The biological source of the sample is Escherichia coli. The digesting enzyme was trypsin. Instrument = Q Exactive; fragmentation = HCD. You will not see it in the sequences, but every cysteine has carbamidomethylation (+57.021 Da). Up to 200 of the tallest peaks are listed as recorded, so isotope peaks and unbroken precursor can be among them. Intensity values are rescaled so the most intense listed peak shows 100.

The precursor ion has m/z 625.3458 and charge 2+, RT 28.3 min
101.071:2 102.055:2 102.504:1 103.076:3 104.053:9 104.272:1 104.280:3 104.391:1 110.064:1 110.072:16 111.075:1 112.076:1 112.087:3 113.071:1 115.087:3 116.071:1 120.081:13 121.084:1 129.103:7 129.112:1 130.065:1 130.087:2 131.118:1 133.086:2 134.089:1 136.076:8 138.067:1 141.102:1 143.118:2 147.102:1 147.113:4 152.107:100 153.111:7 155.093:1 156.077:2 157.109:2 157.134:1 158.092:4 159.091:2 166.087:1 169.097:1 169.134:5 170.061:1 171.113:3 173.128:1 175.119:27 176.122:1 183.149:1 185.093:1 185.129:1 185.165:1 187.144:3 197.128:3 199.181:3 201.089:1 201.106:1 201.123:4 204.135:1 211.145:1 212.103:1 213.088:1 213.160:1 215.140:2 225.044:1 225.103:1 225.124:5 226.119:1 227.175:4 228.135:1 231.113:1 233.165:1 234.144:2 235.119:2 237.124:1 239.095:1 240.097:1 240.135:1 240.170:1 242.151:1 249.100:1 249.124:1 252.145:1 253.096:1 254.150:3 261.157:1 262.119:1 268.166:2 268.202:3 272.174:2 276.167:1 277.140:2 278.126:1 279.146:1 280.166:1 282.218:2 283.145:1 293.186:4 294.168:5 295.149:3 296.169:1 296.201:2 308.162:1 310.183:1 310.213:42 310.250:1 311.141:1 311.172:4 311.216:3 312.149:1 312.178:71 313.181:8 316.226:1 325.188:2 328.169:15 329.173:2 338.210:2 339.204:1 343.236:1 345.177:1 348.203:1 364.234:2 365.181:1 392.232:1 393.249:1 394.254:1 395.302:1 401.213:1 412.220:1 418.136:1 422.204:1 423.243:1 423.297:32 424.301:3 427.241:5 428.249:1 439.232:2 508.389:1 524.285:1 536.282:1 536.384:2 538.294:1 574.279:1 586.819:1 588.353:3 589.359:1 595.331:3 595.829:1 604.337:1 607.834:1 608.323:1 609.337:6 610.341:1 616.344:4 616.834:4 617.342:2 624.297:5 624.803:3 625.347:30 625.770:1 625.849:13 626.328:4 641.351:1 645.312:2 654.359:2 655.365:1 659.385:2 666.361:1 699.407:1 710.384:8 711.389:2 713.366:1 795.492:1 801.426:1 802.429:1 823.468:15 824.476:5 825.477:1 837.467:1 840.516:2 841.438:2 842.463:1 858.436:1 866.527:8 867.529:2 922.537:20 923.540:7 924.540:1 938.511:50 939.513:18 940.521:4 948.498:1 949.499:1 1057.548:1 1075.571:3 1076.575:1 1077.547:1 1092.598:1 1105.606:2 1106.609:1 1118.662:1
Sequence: MK(+68.03)VLTGIYTR (0.90)
PTMs: crotonylation on K2 | Elemental formula: C57H96N14O15S | Intensity explained: 20% | Bonds covered: 8 of 9 | Neutral mass: 1248.677 Da | Specificity: one end was not made by the enzyme
What each peak is:
ion	m/z
imm(M)	104.05
imm(R-NH3)	112.09
imm(R)	129.11
imm(Y)	136.08
y1-H2O	157.11
y1-NH3	158.09
y1	175.12
y1 M+1	176.12
y2	276.17
y5-H2O²⁺	296.17
b2-NH3	311.14
b2	328.17
b2 M+1	329.17
y3-NH3	422.20
b3	427.24
y3	439.23
b9²⁺	538.29
y5	609.34
y5 M+1	610.34
parent-H2O²⁺	616.34
parent-NH3²⁺	616.83
parent-NH3²⁺ M+1	617.34
y6	710.38
y6 M+1	711.39
y7	823.47
y7 M+1	824.48
y7 M+2	825.48
y8	922.54
y8 M+1	923.54
y8 M+2	924.54
y9	1118.66